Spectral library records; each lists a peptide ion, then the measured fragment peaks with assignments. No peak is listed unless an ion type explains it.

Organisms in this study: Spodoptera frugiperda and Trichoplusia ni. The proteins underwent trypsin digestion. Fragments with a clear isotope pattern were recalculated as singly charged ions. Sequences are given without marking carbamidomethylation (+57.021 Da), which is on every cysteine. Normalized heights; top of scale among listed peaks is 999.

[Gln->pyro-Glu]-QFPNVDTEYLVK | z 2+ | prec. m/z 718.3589
120.080 43 imm F
129.102 39 y1-H2O
130.086 60 y1-NH3
147.113 217 y1
184.108 133 internal-PN-CO
212.103 717 internal-PN
231.114 66 a2
246.182 136 y2
311.171 139 internal-PNV
346.125 52 internal-DTE
359.268 62 y3
426.201 72 internal-PNVD
470.207 56 b4
509.186 74 internal-DTEY
522.334 164 y4
569.275 143 b5
752.417 342 y6
867.446 999 y7
966.521 487 y8
1080.554 487 y9
1160.584 106 y10-NH3
1177.609 503 y10
Probability: 0.99